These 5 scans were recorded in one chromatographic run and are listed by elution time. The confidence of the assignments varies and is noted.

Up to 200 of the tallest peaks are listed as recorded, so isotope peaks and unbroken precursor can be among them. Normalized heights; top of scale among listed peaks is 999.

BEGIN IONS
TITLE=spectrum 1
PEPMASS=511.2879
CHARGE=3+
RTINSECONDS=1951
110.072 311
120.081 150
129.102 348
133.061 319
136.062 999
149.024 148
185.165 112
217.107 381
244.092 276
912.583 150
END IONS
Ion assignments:
129.102 y1-H2O
244.092 b2
120.081 immonium F
912.583 y8
Top hit: DQFTQPVVKDVKK
Conf.: 60%
Not ruled out: none

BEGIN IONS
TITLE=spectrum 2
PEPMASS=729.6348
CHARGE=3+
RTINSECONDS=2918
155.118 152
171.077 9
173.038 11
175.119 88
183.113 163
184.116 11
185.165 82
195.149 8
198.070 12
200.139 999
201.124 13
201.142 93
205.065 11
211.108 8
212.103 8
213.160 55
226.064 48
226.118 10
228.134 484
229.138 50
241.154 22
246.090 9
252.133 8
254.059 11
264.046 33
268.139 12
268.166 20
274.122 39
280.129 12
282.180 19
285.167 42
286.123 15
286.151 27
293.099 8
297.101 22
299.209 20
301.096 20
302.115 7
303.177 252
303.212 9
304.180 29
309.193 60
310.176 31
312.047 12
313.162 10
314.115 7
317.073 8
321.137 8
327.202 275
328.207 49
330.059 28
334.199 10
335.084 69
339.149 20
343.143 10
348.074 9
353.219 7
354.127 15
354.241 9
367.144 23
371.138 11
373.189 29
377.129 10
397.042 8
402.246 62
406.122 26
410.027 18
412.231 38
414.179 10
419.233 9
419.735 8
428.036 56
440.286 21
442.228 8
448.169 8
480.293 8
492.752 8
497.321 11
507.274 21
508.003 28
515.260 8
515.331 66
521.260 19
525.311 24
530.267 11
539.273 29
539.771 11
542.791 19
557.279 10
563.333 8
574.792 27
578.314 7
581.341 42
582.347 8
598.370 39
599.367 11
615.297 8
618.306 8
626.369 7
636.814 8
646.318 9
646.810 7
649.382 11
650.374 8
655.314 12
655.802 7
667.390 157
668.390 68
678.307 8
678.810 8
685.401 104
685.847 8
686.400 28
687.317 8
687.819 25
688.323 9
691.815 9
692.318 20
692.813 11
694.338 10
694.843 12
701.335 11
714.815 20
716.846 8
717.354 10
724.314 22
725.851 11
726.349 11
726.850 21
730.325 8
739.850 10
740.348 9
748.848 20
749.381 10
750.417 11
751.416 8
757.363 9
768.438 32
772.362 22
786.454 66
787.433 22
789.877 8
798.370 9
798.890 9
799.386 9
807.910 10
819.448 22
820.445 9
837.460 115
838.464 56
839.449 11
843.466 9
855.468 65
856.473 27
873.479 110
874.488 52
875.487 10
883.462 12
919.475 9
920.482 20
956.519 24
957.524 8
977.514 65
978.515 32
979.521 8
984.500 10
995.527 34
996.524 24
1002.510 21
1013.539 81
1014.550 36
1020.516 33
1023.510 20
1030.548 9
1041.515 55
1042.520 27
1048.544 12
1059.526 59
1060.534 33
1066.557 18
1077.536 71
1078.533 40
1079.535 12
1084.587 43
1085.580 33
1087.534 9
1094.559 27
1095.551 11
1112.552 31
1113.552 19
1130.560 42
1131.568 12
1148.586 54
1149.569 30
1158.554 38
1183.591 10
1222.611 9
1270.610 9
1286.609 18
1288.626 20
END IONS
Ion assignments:
200.139 a2
228.134 b2
327.202 b3
303.177 y2
201.142 a2 isotope
175.119 y1
185.165 internal IV-CO
515.331 y4
402.246 y3
309.193 b3-H2O
213.160 internal IV
229.138 b2 isotope
328.207 b3 isotope
285.167 y2-H2O
274.122 internal LC(+57.02)
310.176 b3-NH3
304.180 y2 isotope
373.189 internal VLC(+57.02)
286.151 y2-NH3
440.286 b4
299.209 a3
205.065 internal GM(+15.99)
497.321 y4-H2O
211.108 b2-NH3
Top hit: NIVLC(+57.02)C(+57.02)AAGM(+15.99)S(+79.97)TS(+79.97)MLVQR
Conf.: 35%
Not ruled out: NIVLC(+57.02)C(+57.02)AAGM(+15.99)ST(+79.97)S(+79.97)MLVQR (20%); NIVLC(+57.02)C(+57.02)AAGM(+15.99)S(+79.97)T(+79.97)SMLVQR (20%); NIVLC(+57.02)C(+57.02)AAGMS(+79.97)T(+79.97)SM(+15.99)LVQR (15%)

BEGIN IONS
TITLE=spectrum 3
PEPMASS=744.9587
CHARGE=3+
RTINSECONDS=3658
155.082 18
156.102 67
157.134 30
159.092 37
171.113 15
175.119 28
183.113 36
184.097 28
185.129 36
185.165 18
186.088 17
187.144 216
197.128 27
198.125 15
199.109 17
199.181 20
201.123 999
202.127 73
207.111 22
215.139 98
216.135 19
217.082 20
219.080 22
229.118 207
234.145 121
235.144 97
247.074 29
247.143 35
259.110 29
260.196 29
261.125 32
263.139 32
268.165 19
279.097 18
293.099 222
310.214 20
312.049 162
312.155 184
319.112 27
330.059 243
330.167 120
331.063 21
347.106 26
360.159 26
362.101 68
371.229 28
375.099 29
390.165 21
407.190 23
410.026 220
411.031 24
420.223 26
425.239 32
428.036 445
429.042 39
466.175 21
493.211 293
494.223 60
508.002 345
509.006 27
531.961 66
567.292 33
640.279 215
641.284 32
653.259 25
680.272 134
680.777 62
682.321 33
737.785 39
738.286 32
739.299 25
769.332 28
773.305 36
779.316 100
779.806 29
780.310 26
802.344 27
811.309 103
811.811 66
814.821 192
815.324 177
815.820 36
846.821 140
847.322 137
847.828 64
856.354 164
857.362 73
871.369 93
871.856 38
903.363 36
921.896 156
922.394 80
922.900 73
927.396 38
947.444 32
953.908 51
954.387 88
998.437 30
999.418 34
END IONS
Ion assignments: -
Top hit: unidentified

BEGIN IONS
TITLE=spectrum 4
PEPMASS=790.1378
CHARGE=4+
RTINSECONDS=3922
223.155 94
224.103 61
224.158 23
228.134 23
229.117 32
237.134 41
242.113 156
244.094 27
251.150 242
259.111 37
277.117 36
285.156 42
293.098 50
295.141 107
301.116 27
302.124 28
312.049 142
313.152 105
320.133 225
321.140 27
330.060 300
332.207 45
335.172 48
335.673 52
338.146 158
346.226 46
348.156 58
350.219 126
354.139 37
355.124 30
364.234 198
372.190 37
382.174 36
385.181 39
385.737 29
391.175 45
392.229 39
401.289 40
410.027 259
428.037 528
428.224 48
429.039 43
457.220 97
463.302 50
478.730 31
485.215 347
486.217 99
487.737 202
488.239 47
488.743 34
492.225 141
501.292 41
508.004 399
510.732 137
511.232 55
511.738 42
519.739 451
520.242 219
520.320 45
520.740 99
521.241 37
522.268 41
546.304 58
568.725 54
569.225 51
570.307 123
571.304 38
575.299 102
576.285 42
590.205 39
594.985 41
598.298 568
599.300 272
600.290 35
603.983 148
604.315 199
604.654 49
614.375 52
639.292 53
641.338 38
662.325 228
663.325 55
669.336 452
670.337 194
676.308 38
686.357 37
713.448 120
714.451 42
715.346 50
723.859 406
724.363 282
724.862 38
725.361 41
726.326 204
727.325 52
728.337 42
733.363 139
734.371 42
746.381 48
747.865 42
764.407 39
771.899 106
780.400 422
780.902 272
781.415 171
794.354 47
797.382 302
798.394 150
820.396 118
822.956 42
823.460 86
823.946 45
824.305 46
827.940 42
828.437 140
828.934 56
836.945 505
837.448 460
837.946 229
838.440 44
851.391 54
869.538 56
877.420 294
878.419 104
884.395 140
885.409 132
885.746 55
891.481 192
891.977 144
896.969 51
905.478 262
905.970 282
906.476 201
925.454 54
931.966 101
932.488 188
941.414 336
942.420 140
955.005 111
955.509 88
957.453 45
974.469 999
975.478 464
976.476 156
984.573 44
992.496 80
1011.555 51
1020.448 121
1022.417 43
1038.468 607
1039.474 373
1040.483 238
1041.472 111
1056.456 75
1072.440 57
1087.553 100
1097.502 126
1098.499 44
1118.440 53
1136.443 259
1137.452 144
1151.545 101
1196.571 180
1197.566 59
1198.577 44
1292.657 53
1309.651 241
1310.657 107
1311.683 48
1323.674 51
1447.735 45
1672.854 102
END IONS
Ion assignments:
1038.468 y10-H3PO4
598.298 b5
836.945 b15++
837.448 b15++ isotope
669.336 b6
519.739 y10-H3PO4++
780.400 b14++
723.859 b13++
1039.474 y10-H3PO4 isotope
485.215 b4
941.414 y9-H3PO4
724.363 b13++ isotope
780.902 b14++ isotope
599.300 b5 isotope
905.478 b16++
1136.443 y10
251.150 internal IH
1309.651 b12
1040.483 y10-H3PO4 2nd isotope
837.946 b15++ 2nd isotope
320.133 b3-H2O
520.242 y10-H3PO4++ isotope
726.326 y6-H3PO4
604.315 b16+++ isotope
364.234 internal IHL
670.337 b6 isotope
932.488 y17-H3PO4++
1196.571 b11
338.146 b3
242.113 internal PGS
603.983 b16+++
1137.452 y10 isotope
492.225 y4-H3PO4
828.437 b15-NH3++
884.395 y8-H3PO4
942.420 y9-H3PO4 isotope
350.219 internal VIH
1097.502 b10
570.307 a5
955.005 b17++
1310.657 b12 isotope
313.152 internal PGSA
1151.545 y11-H3PO4
520.740 y10-H3PO4++ 2nd isotope
486.217 b4 isotope
457.220 a4
223.155 internal IH-CO
955.509 b17++ isotope
224.103 internal PGS-H2O
1197.566 b11 isotope
348.156 internal AEF
1072.440 y10-CH4SO
828.934 b15-NH3++ isotope
568.725 y10++
925.454 b8
639.292 y5-H3PO4
1118.440 y10-H2O
727.325 y6-H3PO4 isotope
1011.555 b18++
569.225 y10++ isotope
896.969 b16-NH3++
463.302 internal VIHL
715.346 b13-NH3++
604.654 b16+++ 2nd isotope
335.172 b6++
824.305 y6
391.175 y3-H3PO4
1198.577 b11 2nd isotope
1098.499 b10 isotope
576.285 y11-H3PO4++
827.940 b15-H2O++
501.292 internal HLLH
725.361 b13++ 3rd isotope
237.134 internal HV
590.205 y4
724.862 b13++ 2nd isotope
641.338 a6
521.241 y10-H3PO4++ 3rd isotope
277.117 internal EF
301.116 internal QDG
244.094 internal QD
224.158 internal IH-CO isotope
Top hit: HAEFLAQQDGVIHLLHVLPGSASFTM(+15.99)S(+79.97)R
Conf.: 80%
Not ruled out: HAEFLAQQDGVIHLLHVLPGSASFT(+79.97)M(+15.99)SR (15%)

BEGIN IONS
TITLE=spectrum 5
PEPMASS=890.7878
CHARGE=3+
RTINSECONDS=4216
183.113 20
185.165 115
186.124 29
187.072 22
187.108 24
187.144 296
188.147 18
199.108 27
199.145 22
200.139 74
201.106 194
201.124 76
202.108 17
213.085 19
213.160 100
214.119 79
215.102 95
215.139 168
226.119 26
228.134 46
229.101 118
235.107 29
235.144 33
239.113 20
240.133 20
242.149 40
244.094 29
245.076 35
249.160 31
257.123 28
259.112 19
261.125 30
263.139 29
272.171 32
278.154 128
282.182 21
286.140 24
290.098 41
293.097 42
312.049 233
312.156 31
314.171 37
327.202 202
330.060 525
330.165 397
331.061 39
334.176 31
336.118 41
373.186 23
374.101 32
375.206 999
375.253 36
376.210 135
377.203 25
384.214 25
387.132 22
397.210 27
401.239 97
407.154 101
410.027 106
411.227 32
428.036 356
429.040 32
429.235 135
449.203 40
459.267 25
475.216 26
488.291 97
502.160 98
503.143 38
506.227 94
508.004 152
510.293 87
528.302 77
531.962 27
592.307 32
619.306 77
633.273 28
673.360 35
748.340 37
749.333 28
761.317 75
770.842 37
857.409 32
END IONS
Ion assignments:
375.206 y3
330.165 b3
187.144 a2
215.139 b2
429.235 b4
376.210 y3 isotope
278.154 y2
407.154 internal GDYA
401.239 a4
488.291 y4
510.293 b5-H2O
528.302 b5
336.118 internal GDY
449.203 internal YIGD
314.171 internal DVV
673.360 b6-H2O
411.227 b4-H2O
334.176 internal YIG
312.156 b3-H2O
261.125 y2-NH3
286.140 internal IGD
188.147 a2 isotope
Top hit: TLDVVYIGDYAVIQQM(+15.99)DELIPMK
Conf.: 90%
Not ruled out: none
Modifications: oxidation on M16; Chemical formula: C120H192N26O38S2; Bond coverage: 7 of 22; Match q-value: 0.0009; Order not shown by the fragments: T1-L2, Y6-L19, M22-K23

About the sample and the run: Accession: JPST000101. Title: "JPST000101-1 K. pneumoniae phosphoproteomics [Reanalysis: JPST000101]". The sample analysed here came from Klebsiella pneumoniae. Phosphoproteomics of bacteria using a phosphopeptide enrichment protocol designed to identify over 1000 phosphopeptides from a single bacterial sample, used to define serine/threonine phosphorylation motifs. Recorded for this sample: extract: phosphopeptide enrichment. Digest: trypsin. Measurements were performed with TripleTOF 5600 as the instrument.